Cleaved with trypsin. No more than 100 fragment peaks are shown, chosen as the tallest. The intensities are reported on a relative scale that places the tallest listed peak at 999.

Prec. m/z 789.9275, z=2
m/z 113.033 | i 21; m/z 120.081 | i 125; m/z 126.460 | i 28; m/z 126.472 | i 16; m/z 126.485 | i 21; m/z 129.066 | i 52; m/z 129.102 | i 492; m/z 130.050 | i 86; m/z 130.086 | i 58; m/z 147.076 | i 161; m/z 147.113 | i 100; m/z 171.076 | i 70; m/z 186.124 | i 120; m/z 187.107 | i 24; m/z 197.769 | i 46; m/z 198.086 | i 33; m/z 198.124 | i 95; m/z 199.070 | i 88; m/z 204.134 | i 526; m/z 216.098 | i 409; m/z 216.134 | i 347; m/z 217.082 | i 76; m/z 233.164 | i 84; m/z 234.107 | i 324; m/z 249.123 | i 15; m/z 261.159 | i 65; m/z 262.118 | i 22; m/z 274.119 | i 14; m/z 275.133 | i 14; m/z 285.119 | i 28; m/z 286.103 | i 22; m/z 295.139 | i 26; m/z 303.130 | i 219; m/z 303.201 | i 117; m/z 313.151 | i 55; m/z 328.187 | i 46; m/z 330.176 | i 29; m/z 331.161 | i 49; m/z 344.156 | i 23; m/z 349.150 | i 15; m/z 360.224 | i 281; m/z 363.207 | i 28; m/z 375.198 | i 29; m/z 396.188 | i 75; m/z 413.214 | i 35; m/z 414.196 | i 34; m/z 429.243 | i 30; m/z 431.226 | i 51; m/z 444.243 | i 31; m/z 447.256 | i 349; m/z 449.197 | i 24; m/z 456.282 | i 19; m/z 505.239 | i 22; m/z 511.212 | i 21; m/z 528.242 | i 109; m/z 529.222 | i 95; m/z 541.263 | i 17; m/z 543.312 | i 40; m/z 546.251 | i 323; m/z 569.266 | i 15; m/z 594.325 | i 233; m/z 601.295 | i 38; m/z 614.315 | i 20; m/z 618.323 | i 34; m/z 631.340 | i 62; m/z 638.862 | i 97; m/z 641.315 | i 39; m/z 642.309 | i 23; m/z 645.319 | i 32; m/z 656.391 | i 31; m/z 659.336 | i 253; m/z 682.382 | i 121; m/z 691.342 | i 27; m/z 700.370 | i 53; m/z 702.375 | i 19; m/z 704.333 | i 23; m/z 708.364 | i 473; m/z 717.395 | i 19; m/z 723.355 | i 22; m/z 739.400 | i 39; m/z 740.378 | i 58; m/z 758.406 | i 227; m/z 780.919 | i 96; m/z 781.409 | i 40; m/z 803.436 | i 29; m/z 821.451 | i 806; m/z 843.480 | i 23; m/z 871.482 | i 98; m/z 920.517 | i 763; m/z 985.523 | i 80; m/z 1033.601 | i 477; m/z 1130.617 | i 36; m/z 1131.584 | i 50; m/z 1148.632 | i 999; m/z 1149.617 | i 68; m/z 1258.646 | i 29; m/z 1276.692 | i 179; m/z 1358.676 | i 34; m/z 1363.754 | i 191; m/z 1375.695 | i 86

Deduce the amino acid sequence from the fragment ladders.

Precursor record: m/z 789.9275 | charge 2+ | neutral mass 1577.840 Da.

y fragments, read from the C-terminus, starting with one water and one proton (19.018):
y1 147.113: +128.095 = K
y2 204.134: +57.021 = G
y3 303.201: +99.067 = V
y4 360.224: +57.023 = G
y5 447.256: +87.032 = S
y6 594.325: +147.069 = F
y7 708.364: +114.039 = N
y8 821.451: +113.087 = L/I
y9 920.517: +99.066 = V
y10 1033.601: +113.084 = L/I
y11 1148.632: +115.031 = D
y13 1363.754: +215.122 = possibly K + S
Difference between MH+ and the last y ion: 215.09 = possibly N + T, or Q + S

b series from the N-terminal end, starting value H+ (1.007):
b2 216.098: +215.091 = possibly N + T, or Q + S
b3 303.130: +87.032 = S
b4 431.226: +128.096 = K
b5 546.251: +115.025 = D
b6 659.336: +113.085 = L/I
b7 758.406: +99.070 = V
b8 871.482: +113.076 = L/I
b9 985.523: +114.041 = N

Partial sequence: [215.091]SKDLVLNFSGVGK. L = Leu or Ile.

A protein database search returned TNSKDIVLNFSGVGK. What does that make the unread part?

215.091: TN, 215.091 by calculation
Whole peptide: calculated 1577.841 Da, measured 1577.840.

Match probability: 99%
Explained peaks:
147.11 y1
204.13 y2
303.20 y3
360.22 y4
447.26 y5
594.33 y6
708.36 y7
821.45 y8
920.52 y9
1033.60 y10
1148.63 y11
638.86 y12²⁺
1363.75 y13
682.38 y13²⁺
739.40 y14²⁺
216.10 b2
303.13 b3
431.23 b4
546.25 b5
659.34 b6
758.41 b7
871.48 b8
985.52 b9
129.10 y1-H2O
130.09 y1-NH3
186.12 y2-H2O
187.11 y2-NH3
429.24 y5-H2O
691.34 y7-NH3
803.44 y8-H2O
1130.62 y11-H2O
198.09 b2-H2O
199.07 b2-NH3
285.12 b3-H2O
286.10 b3-NH3
413.21 b4-H2O
414.20 b4-NH3
528.24 b5-H2O
529.22 b5-NH3
642.31 b6-NH3
1258.65 b12-H2O
275.13 a3
631.34 a6
780.92 precursor-H2O²⁺
781.41 precursor-NH3²⁺
198.12 internal SK-H2O
216.13 internal SK
262.12 internal NF
313.15 internal SKD-H2O
328.19 internal DIV
330.18 internal NSK
331.16 internal SKD
349.15 internal NFS
444.24 internal SKDI
456.28 internal KDIV
120.08 immonium F